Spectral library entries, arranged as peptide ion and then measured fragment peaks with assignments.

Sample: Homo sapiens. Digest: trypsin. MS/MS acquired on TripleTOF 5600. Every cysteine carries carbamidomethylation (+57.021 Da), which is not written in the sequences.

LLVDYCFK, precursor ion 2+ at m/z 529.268
1. 944.467|158 [y7]
2. 921.427|146
3. 872.491|166
4. 831.385|999 [y6]
5. 831.349|455
6. 759.336|168
7. 732.298|371 [y5]
8. 723.332|132
9. 706.353|132
10. 685.831|316
11. 678.389|210
12. 677.400|187
13. 617.294|158 [y4]
14. 617.257|158
15. 593.293|132
16. 590.359|297
17. 554.786|158
18. 524.273|210
19. 511.260|158
20. 494.260|210
21. 489.307|211
22. 454.217|368 [y3]
23. 418.272|237
24. 416.186|165 [y6^2]
25. 395.206|158
26. 347.174|297
27. 332.128|132
28. 331.231|168
29. 295.147|139
30. 245.080|263
31. 227.178|355 [b2]
32. 212.126|158
33. 201.125|210
34. 200.104|266
35. 199.185|476 [a2]
36. 189.087|158
37. 136.081|210
38. 120.092|210
39. 120.079|292 [immonium F]
40. 86.100|671 [immonium L/I]
Probability: 98%

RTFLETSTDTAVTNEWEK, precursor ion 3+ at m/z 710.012
1. 1223.628|198
2. 1195.619|199
3. 1134.540|127 [b10-18]
4. 1077.514|230 [y9]
5. 1052.525|218
6. 1051.547|162
7. 1051.495|327 [b9]
8. 978.550|999
9. 977.561|708
10. 977.519|513
11. 976.473|461 [y8]
12. 905.462|352
13. 905.434|220 [y7]
14. 905.398|289
15. 835.442|322 [b7]
16. 817.432|161 [b7-18]
17. 806.402|408
18. 806.378|559 [y6]
19. 806.355|152
20. 748.401|243 [b6]
21. 705.325|302 [y5]
22. 682.398|130
23. 682.372|134
24. 647.361|590 [b5]
25. 647.335|128
26. 591.270|126 [y4]
27. 576.789|160 [b10^2]
28. 518.324|209
29. 490.297|128
30. 489.783|396
31. 489.765|348
32. 489.274|138
33. 462.237|259 [y3]
34. 459.738|137 [b8-18^2]
35. 405.224|140 [b3]
36. 345.139|151 [int TNE]
37. 342.205|337
38. 300.124|151
39. 229.115|385
40. 201.125|126
Probability: 99%